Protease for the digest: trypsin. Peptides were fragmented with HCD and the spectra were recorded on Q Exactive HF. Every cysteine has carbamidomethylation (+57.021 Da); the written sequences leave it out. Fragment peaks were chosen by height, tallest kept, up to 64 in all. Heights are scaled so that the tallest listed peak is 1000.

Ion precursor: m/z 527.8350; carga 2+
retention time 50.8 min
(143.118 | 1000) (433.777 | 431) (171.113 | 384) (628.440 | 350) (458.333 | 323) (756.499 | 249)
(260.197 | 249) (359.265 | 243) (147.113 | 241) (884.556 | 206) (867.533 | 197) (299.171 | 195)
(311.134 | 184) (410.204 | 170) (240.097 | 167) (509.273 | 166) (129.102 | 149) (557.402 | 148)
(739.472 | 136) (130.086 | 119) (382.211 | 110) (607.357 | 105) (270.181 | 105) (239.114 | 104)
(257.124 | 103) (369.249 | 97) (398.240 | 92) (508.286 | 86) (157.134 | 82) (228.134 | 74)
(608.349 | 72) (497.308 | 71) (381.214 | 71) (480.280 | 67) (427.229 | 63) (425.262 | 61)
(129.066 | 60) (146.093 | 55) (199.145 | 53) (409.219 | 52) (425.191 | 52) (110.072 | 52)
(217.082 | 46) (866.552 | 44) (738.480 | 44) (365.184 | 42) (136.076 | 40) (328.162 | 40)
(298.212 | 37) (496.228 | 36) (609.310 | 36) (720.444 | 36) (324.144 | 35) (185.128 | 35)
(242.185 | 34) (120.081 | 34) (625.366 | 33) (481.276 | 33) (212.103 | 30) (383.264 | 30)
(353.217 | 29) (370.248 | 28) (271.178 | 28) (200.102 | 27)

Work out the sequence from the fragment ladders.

Since the precursor at m/z 527.8350 has charge 2+, its neutral mass is 1053.655 Da.

Beginning at water plus a proton (19.018), read the y ions from the C-terminus:
y1 147.113: +128.095 = K
y2 260.197: +113.084 = L/I
y3 359.265: +99.068 = V
y4 458.333: +99.068 = V
y5 557.402: +99.069 = V
y6 628.440: +71.038 = A
y7 756.499: +128.059 = Q
y8 884.556: +128.057 = Q
Last y ion to whole peptide (MH+): 170.11 = maybe A + V, or G + L/I; order not shown

From the N-terminus, the b series, with one proton (1.007) as its origin:
b2 171.113: +170.106 = maybe A + V, or G + L/I; order not shown
b3 299.171: +128.058 = Q
b4 427.229: +128.058 = Q

Combined: [170.106]QQAVVVLK. These steps give only the mass of each gap. Mass does not tell L from I, so L stands for either.

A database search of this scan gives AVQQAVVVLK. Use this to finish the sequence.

- AV: calculated 170.106, observed 170.106
The whole peptide comes to 1053.655 Da, against 1053.655 measured.

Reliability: almost certain
Ion assignments:
a2	143.118
b2	171.113
y6	628.440
y4	458.333
y7	756.499
y2	260.197
y3	359.265
y1	147.113
y8	884.556
y8-NH3	867.533
b3	299.171
b4-NH3	410.204
y1-H2O	129.102
y5	557.402
y7-NH3	739.472
y1-NH3	130.086
int(AVV)	270.181
int(QQ)	257.124
int(AVVV)	369.249
int(QAVV)	398.240
int(VQ)	228.134
b4	427.229
int(VV)	199.145
b4-H2O	409.219
int(QQA)	328.162
int(VVV)	298.212
y2-H2O	242.185
a3	271.178
int(QA)	200.102